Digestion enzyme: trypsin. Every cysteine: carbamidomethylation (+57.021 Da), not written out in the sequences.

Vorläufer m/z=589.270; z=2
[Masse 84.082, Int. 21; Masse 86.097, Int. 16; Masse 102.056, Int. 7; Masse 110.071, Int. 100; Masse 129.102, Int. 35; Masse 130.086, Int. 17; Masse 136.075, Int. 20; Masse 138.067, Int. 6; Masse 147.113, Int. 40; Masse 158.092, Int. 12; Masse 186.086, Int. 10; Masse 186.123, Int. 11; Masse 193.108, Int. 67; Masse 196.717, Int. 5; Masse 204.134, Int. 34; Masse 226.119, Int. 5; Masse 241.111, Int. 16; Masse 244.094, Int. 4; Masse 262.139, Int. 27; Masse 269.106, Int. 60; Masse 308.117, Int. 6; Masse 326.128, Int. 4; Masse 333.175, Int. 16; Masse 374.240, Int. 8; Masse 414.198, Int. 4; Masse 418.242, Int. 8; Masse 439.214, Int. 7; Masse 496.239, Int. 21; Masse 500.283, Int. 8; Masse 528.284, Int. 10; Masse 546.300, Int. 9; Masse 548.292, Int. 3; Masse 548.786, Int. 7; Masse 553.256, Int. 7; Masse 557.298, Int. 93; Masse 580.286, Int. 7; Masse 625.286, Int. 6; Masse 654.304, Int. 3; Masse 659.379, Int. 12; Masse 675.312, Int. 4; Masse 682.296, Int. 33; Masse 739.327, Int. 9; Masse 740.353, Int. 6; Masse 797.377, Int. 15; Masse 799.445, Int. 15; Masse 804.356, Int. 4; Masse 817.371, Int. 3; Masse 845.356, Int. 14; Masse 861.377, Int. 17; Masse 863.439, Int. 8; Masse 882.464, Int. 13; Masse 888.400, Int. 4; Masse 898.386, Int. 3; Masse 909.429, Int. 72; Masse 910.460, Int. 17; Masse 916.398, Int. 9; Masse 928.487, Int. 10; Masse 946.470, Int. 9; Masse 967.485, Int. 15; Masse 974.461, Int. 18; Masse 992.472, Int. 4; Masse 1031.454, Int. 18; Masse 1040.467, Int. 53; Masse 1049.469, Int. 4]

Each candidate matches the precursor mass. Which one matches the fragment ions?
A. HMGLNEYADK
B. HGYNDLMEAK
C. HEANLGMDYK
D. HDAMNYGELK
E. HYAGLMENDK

Answer: A, HMGLNEYADK. The b and y ions that match come to 15 for A, 2 for B, 2 for C, 2 for D and 5 for E.

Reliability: very high
Peak labels: {"110.071": "imm H", "909.429": "y8", "269.106": "b2", "1040.467": "y9", "147.113": "y1", "129.102": "y1-H2O", "682.296": "b6", "262.139": "y2", "496.239": "y4", "84.082": "imm K-NH3", "136.075": "imm Y", "130.086": "y1-NH3", "333.175": "y3", "241.111": "a2", "86.097": "imm L/I", "845.356": "b7", "739.327": "y6", "916.398": "b8", "553.256": "b5", "102.056": "imm E", "439.214": "b4", "625.286": "y5", "308.117": "b3-H2O", "888.400": "a8", "414.198": "int GLNE", "326.128": "b3", "244.094": "int NE", "654.304": "a6", "898.386": "b8-H2O"}
Probable co-eluting peptide: REEIM[Oxidation]EGLGK (2+), giving y2 204.134, y4 374.240, b5 675.312, b6 804.356, b7 861.377, b8 974.461